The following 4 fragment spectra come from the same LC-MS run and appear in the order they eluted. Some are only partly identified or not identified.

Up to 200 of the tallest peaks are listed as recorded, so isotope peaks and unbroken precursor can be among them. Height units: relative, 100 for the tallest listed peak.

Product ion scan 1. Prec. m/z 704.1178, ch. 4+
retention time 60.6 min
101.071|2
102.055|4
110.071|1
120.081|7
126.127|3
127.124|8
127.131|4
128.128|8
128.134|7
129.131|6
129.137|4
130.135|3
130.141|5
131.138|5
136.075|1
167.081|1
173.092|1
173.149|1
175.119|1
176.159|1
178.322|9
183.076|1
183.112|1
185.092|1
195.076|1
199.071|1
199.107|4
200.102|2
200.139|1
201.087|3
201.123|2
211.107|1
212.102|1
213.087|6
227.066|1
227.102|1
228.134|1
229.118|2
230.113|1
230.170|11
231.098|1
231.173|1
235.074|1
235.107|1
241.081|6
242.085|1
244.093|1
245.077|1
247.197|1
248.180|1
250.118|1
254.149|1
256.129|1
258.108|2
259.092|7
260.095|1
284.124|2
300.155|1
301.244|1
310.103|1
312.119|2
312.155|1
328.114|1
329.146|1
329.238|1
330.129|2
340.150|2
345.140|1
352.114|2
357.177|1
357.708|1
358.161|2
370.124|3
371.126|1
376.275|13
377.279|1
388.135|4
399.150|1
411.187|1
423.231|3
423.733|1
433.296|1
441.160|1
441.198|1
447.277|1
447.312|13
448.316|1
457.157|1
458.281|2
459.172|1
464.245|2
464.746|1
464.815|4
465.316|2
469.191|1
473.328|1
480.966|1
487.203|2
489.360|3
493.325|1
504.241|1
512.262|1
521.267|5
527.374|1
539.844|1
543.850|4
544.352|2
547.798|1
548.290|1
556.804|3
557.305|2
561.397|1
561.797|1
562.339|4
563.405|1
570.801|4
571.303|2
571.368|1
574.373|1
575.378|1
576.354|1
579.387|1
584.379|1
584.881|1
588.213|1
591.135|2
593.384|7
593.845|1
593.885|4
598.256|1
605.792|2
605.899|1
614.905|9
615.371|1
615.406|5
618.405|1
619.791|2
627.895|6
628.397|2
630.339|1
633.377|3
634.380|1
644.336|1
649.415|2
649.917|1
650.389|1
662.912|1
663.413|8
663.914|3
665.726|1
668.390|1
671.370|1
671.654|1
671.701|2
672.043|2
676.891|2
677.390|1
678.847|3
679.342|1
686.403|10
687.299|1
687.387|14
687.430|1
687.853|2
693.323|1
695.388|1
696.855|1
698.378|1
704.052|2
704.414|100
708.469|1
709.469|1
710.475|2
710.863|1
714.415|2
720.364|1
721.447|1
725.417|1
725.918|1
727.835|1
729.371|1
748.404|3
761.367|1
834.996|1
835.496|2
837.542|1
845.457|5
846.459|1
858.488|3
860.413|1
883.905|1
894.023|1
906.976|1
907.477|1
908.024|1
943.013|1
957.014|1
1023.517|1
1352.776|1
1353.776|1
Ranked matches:
1) (+229.16)-VELK(+229.16)GTVC(+45.99)AAN(+0.98)DFNPDADAK(+229.16) isolated at M+1 [0.40]
2) (+229.16)-VELK(+229.16)GTVC(+45.99)AANDFNPDADAK(+229.16) isolated at M+2 [0.25]
3) (+229.16)-VELK(+229.16)GTVC(+45.99)AANDFN(+0.98)PDADAK(+229.16) isolated at M+1 [0.25]
The 1 Da shift has two readings: isotope or deamidation.
Observed mass: 2812.442 Da (M+1 peak)
Ions assigned (best match): 102.055 is immonium E | 120.081 is immonium F | 126.127 is tag reporter | 127.124 is tag reporter | 127.131 is tag reporter | 128.128 is tag reporter | 128.134 is tag reporter | 129.131 is tag reporter | 129.137 is tag reporter | 130.135 is tag reporter | 130.141 is tag reporter | 131.138 is tag reporter | 230.170 is tag ion | 231.173 is tag ion 13C | 258.108 is internal AAN(+0.98) | 284.124 is internal PDA | 301.244 is a1 | 329.238 is b1 | 376.275 is y1 | 377.279 is y1 13C | 399.150 is internal PDAD | 423.231 is y6^2 | 423.733 is y6^2 13C | 447.312 is y2 | 448.316 is y2 13C | 458.281 is b2 | 464.815 is b4^2 | 465.316 is b4^2 13C | 493.325 is b5^2 | 543.850 is b6^2 | 544.352 is b6^2 13C | 562.339 is y3 | 571.368 is b3 | 584.379 is b7-H2O^2 | 584.881 is b7-H2O^2 13C | 593.384 is b7^2 | 593.885 is b7^2 13C | 615.371 is y4-H2O | 615.406 is internal K(+229.16)GTV | 633.377 is y4 | 634.380 is y4 13C | 748.404 is y5 | 845.457 is y6 | 846.459 is y6 13C

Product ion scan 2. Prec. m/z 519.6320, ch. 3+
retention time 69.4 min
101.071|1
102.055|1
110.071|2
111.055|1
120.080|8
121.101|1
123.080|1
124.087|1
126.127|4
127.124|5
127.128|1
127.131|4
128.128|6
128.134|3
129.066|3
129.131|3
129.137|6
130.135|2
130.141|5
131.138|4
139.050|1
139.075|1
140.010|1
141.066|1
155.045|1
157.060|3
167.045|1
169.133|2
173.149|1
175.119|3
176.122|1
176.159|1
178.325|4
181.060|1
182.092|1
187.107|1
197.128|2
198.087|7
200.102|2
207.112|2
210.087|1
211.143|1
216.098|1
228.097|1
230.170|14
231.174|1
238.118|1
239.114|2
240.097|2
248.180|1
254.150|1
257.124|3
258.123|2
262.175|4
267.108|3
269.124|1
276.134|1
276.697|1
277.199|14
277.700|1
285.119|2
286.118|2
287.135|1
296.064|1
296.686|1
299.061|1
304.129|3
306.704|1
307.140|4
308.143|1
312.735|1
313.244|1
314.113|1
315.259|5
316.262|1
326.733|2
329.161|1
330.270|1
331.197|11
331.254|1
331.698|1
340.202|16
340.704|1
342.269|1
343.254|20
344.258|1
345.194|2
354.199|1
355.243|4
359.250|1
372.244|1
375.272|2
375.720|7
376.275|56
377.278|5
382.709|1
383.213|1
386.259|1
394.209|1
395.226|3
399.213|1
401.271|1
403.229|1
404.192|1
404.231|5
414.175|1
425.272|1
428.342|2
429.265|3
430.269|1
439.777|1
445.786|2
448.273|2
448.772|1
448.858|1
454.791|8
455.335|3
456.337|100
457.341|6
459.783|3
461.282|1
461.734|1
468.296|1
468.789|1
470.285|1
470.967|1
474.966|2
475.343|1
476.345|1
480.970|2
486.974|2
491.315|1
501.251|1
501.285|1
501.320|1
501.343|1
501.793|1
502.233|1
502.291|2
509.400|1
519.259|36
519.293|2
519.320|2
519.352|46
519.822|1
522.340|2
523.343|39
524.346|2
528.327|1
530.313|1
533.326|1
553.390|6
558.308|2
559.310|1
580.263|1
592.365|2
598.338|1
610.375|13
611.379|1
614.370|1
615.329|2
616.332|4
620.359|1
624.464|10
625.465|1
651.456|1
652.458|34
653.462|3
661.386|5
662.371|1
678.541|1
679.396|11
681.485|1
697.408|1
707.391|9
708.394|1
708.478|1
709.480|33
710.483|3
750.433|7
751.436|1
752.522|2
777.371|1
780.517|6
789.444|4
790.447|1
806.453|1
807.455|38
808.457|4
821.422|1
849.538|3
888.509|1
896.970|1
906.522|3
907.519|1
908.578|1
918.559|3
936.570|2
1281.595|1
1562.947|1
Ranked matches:
1) (+229.16)-ILPVGAS(+79.97)SFK(+229.16) [0.95]
Calculated mass: 1555.8781 Da
Bond coverage: 9 of 9
Source protein: Beta-enolase (Eno3, P21550)
Residues: 170-179
Taxon: Mus musculus
Observed mass: 1555.874 Da
Peptide ends: one end was not made by the enzyme
Order not shown by the fragments: none
Ions assigned: 101.071 is internal GA-CO | 120.080 is immonium F | 126.127 is tag reporter | 127.124 is tag reporter | 127.128 is tag reporter | 127.131 is tag reporter | 128.128 is tag reporter | 128.134 is tag reporter | 129.066 is internal GA | 129.131 is tag reporter | 129.137 is tag reporter | 130.135 is tag reporter | 130.141 is tag reporter | 131.138 is tag reporter | 169.133 is internal PV-CO | 197.128 is internal PV | 211.143 is internal LP | 230.170 is tag ion | 231.174 is tag ion 13C | 254.150 is internal PVG | 262.175 is y2^2 | 296.064 is internal GAS(+79.97) | 296.686 is y3-H2O^2 | 315.259 is a1 | 316.262 is a1 13C | 340.202 is y4-H3PO4^2 | 340.704 is y4-H3PO4^2 13C | 343.254 is b1 | 344.258 is b1 13C | 359.250 is y1-NH3 | 375.720 is y5-H3PO4^2 | 376.275 is y1 | 377.278 is y1 13C | 404.231 is y6-H3PO4^2 | 428.342 is a2 | 456.337 is b2 | 457.341 is b2 13C | 486.974 is p-H3PO4^3 | 502.291 is y8-H3PO4^2 | 523.343 is y2 | 524.346 is y2 13C | 553.390 is b3 | 592.365 is y3-H2O | 610.375 is y3 | 611.379 is y3 13C | 624.464 is a4 | 625.465 is a4 13C | 652.458 is b4 | 653.462 is b4 13C | 679.396 is y4-H3PO4 | 681.485 is a5 | 709.480 is b5 | 710.483 is b5 13C | 750.433 is y5-H3PO4 | 751.436 is y5-H3PO4 13C | 752.522 is a6 | 777.371 is y4 | 780.517 is b6 | 807.455 is y6-H3PO4 | 808.457 is y6-H3PO4 13C | 849.538 is b7-H3PO4 | 906.522 is y7-H3PO4 | 907.519 is y7-H3PO4 13C | 936.570 is b8-H3PO4

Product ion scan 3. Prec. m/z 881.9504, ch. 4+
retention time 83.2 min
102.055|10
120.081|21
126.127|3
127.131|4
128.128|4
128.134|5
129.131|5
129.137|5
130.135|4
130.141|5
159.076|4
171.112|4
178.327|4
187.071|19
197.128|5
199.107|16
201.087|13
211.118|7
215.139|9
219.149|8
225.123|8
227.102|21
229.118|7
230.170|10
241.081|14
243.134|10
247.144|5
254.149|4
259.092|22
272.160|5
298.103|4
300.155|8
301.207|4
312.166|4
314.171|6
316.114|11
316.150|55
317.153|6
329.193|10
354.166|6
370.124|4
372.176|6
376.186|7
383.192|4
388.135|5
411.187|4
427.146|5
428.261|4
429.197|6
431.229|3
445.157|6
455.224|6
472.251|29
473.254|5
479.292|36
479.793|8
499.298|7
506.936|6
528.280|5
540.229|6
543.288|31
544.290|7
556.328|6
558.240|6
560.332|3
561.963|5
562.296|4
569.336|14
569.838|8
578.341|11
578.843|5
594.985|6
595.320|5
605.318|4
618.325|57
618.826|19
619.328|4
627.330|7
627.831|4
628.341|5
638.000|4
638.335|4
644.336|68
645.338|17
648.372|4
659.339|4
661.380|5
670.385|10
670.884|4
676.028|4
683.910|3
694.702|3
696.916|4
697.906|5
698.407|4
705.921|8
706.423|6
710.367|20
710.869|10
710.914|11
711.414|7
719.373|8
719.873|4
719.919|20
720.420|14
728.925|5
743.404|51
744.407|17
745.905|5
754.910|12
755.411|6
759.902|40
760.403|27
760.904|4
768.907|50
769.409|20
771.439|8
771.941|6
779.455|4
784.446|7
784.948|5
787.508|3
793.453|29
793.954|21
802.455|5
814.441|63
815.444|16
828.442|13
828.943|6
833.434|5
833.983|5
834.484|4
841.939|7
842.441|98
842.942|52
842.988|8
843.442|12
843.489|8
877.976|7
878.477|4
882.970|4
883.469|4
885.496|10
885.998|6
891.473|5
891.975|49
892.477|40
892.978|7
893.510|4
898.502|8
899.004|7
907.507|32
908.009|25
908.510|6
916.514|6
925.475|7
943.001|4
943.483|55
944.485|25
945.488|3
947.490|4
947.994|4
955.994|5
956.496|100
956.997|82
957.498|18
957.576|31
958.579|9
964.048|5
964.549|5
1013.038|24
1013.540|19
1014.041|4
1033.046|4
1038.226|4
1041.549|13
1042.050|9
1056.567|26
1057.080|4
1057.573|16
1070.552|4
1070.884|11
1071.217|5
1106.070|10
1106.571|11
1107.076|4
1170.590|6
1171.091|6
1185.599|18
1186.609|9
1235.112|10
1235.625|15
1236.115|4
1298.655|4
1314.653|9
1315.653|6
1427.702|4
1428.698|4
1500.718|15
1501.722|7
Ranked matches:
1) (+229.16)-AEK(+229.16)TS(+79.97)PTPSVFVELGEEELEAVTARPEA [0.80]
2) (+229.16)-AEK(+229.16)T(+79.97)SPTPSVFVELGEEELEAVTARPEA [0.15]
Localization is not certain.
Source protein: Bcl-2-like protein 13 (Bcl2l13, P59017)
Residues: 339-366
Taxon: Mus musculus
Observed mass: 3523.772 Da
Ions assigned (best match): 102.055 is immonium E | 120.081 is immonium F | 126.127 is tag reporter | 127.131 is tag reporter | 128.128 is tag reporter | 128.134 is tag reporter | 129.131 is tag reporter | 129.137 is tag reporter | 130.135 is tag reporter | 130.141 is tag reporter | 159.076 is internal GE-CO | 171.112 is internal LG | 187.071 is internal GE | 199.107 is internal PT | 201.087 is y2-H2O | 215.139 is internal EL-CO | 219.149 is internal VF-CO | 225.123 is internal EL-H2O | 227.102 is internal PE | 229.118 is internal VE | 230.170 is tag ion | 241.081 is internal EE-H2O | 243.134 is internal EL | 247.144 is internal VF | 254.149 is internal AVT-H2O | 259.092 is internal EE | 272.160 is internal AVT | 298.103 is internal GEE-H2O | 300.155 is internal ELG | 301.207 is b1 | 314.171 is internal LEA | 316.114 is internal GEE | 316.150 is y3 | 317.153 is y3 13C | 329.193 is internal TAR | 354.166 is internal EEL-H2O | 370.124 is internal EEE-H2O | 372.176 is internal EEL | 376.186 is internal FVE | 383.192 is internal PTPS | 388.135 is internal EEE | 428.261 is internal VTAR | 429.197 is internal ELGE | 431.229 is internal PSVF | 445.157 is internal GEEE | 455.224 is y4-NH3 | 472.251 is y4 | 473.254 is y4 13C | 479.292 is b5-H3PO4^2 | 479.793 is b5-H3PO4^2 13C | 528.280 is b5^2 | 543.288 is y5 | 544.290 is y5 13C | 578.341 is b7-H3PO4^2 | 578.843 is b7-H3PO4^2 13C | 618.325 is b7-H2O^2 | 618.826 is b7-H2O^2 13C | 619.328 is b7-H2O^2 13C2 | 627.330 is b7^2 | 627.831 is b7^2 13C | 644.336 is y6 | 645.338 is y6 13C | 659.339 is internal PSVFVE | 670.385 is b9-H3PO4^2 | 670.884 is b9-H3PO4^2 13C | 710.367 is b9-H2O^2 | 710.869 is b9-H2O^2 13C | 719.373 is b9^2 | 719.873 is b9^2 13C | 719.919 is b10-H3PO4^2 | 720.420 is b10-H3PO4^2 13C | 743.404 is y7 | 744.407 is y7 13C | 759.902 is b10-H2O^2 | 760.403 is b10-H2O^2 13C | 760.904 is b10-H2O^2 13C2 | 768.907 is b10^2 | 769.409 is b10^2 13C | 787.508 is b3 | 793.453 is b11-H3PO4^2 | 793.954 is b11-H3PO4^2 13C | 814.441 is y8 | 815.444 is y8 13C | 833.434 is b11-H2O^2 | 842.441 is b11^2 | 842.942 is b11^2 13C | 842.988 is b12-H3PO4^2 | 843.442 is b11^2 13C2 | 843.489 is b12-H3PO4^2 13C | 891.975 is b12^2 | 892.477 is b12^2 13C | 892.978 is b12^2 13C2 | 907.507 is b13-H3PO4^2 | 908.009 is b13-H3PO4^2 13C | 908.510 is b13-H3PO4^2 13C2 | 925.475 is y9-H2O | 943.483 is y9 | 944.485 is y9 13C | 945.488 is y9 13C2 | 947.490 is b13-H2O^2 | 947.994 is b13-H2O^2 13C | 956.496 is b13^2 | 956.997 is b13^2 13C | 957.498 is b13^2 13C2 | 957.576 is b5-H3PO4 | 958.579 is b5-H3PO4 13C | 964.048 is b14-H3PO4^2 | 964.549 is b14-H3PO4^2 13C | 1013.038 is b14^2 | 1013.540 is b14^2 13C | 1014.041 is b14^2 13C2 | 1041.549 is b15^2 | 1042.050 is b15^2 13C | 1056.567 is y10 | 1057.573 is y10 13C | 1070.552 is b25^3 | 1070.884 is b25^3 13C | 1071.217 is b25^3 13C2 | 1106.070 is b16^2 | 1106.571 is b16^2 13C | 1107.076 is b16^2 13C2 | 1170.590 is b17^2 | 1171.091 is b17^2 13C | 1185.599 is y11 | 1186.609 is y11 13C | 1235.112 is b18^2 | 1314.653 is y12 | 1315.653 is y12 13C | 1500.718 is y14 | 1501.722 is y14 13C

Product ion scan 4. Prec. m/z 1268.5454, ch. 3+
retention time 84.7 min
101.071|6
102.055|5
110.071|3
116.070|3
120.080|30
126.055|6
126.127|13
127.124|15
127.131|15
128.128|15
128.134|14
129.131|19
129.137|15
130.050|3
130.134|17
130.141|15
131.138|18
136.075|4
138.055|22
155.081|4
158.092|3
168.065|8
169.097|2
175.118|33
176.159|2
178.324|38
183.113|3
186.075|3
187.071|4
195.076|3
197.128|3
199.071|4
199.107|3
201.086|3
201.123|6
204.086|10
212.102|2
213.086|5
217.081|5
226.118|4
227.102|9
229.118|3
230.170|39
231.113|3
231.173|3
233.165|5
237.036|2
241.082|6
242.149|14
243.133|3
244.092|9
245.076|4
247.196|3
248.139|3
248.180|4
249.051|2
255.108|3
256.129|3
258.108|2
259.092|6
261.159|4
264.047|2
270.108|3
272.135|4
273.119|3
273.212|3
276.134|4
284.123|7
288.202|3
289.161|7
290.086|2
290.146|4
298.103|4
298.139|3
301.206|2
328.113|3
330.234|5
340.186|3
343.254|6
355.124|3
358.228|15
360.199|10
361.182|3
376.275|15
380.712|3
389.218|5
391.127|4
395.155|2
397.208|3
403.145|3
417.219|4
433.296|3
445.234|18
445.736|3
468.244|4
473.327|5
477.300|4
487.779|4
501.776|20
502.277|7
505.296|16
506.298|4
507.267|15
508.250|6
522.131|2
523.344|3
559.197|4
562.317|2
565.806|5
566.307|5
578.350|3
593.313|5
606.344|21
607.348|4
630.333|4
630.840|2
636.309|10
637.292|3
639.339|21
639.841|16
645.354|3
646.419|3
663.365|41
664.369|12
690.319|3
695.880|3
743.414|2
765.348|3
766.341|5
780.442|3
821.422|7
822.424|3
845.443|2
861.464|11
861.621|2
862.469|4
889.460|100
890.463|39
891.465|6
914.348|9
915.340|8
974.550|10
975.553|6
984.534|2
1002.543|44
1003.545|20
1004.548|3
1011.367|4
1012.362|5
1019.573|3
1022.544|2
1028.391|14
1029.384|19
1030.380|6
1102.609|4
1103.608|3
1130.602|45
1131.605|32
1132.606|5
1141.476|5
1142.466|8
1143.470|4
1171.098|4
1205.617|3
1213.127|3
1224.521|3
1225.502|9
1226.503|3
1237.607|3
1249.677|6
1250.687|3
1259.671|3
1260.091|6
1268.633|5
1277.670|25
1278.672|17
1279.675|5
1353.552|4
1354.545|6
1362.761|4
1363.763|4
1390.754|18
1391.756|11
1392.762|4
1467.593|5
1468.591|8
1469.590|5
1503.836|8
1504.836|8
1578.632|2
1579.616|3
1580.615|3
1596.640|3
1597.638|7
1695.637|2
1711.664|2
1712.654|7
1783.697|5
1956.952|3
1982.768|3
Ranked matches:
1) (+229.16)-QFTGPEIQFLLSC(+45.99)SEADENEM(+15.99)INC(+45.99)EEFANR isolated at M+2 [0.55]
2) (+229.16)-QFTGPEIQFLLSC(+45.99)SEADEN(+0.98)EM(+15.99)INC(+45.99)EEFANR isolated at M+1 [0.40]
The 1 Da shift has two readings: isotope or deamidation.
Source protein: Ryanodine receptor 1 (Ryr1, E9PZQ0)
Residues: 4105-4134
Taxon: Mus musculus
Observed mass: 3802.614 Da (M+2 peak)
Ions assigned (best match): 101.071 is immonium Q | 102.055 is immonium E | 120.080 is immonium F | 126.127 is tag reporter | 127.124 is tag reporter | 127.131 is tag reporter | 128.128 is tag reporter | 128.134 is tag reporter | 129.131 is tag reporter | 129.137 is tag reporter | 130.134 is tag reporter | 130.141 is tag reporter | 131.138 is tag reporter | 155.081 is internal GP | 158.092 is y1-NH3 | 175.118 is y1 | 183.113 is internal LS-H2O | 187.071 is internal AD | 199.071 is internal SE-H2O | 199.107 is internal PE-CO | 201.086 is internal EA | 201.123 is internal LS | 217.081 is internal SE | 227.102 is internal PE | 230.170 is tag ion | 231.173 is tag ion 13C | 233.165 is internal FL-CO | 237.036 is internal SC(+45.99) | 241.082 is internal EE-H2O | 242.149 is internal IQ | 243.133 is internal EI | 244.092 is internal EN | 245.076 is internal DE | 248.139 is internal QF-CO | 256.129 is internal TGP | 259.092 is internal EE | 261.159 is internal FL | 264.047 is internal NC(+45.99) | 272.135 is y2-NH3 | 276.134 is internal QF | 284.123 is internal GPE | 289.161 is y2 | 330.234 is a1 | 340.186 is internal PEI | 358.228 is b1 | 360.199 is y3 | 389.218 is internal IQF | 391.127 is internal NEM(+15.99) | 397.208 is internal GPEI | 403.145 is internal SEAD | 468.244 is internal PEIQ | 477.300 is a2 | 505.296 is b2 | 506.298 is b2 13C | 507.267 is y4 | 522.131 is internal NC(+45.99)EE | 578.350 is a3 | 606.344 is b3 | 607.348 is b3 13C | 636.309 is y5 | 645.354 is b4-H2O | 663.365 is b4 | 664.369 is b4 13C | 765.348 is y6 | 861.464 is a6 | 862.469 is a6 13C | 889.460 is b6 | 890.463 is b6 13C | 891.465 is b6 13C2 | 914.348 is y7 | 915.340 is y15-NH3^2 | 974.550 is a7 | 975.553 is a7 13C | 984.534 is b7-H2O | 1002.543 is b7 | 1003.545 is b7 13C | 1004.548 is b7 13C2 | 1011.367 is y8-NH3 | 1012.362 is y8-NH3 13C | 1028.391 is y8 | 1102.609 is a8 | 1103.608 is a8 13C | 1130.602 is b8 | 1131.605 is b8 13C | 1132.606 is b8 13C2 | 1141.476 is y9 | 1249.677 is a9 | 1250.687 is a9 13C | 1259.671 is b9-H2O | 1277.670 is b9 | 1278.672 is b9 13C | 1279.675 is b9 13C2 | 1353.552 is y11-CH4SO | 1354.545 is y11-CH4SO 13C | 1362.761 is a10 | 1363.763 is a10 13C | 1390.754 is b10 | 1391.756 is b10 13C | 1392.762 is b10 13C2 | 1467.593 is y12-CH4SO | 1468.591 is y12-CH4SO 13C | 1469.590 is y12-CH4SO 13C2 | 1503.836 is b11 | 1504.836 is b11 13C | 1596.640 is y13-CH4SO | 1597.638 is y13-CH4SO 13C | 1711.664 is y14-CH4SO | 1712.654 is y14-CH4SO 13C

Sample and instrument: In terms of species, the sample is from Mus musculus. The sample: strain: C57BL/6J; material: quadriceps muscle; extract: TiO2 phosphopeptide enrichment (acetyl-lysine flow-through); sex: female; mixed groups: young, aged, aged + Corylin, pooled reference. The protein sample was treated with trypsin for digestion. Instrument for these spectra: Orbitrap Fusion Lumos.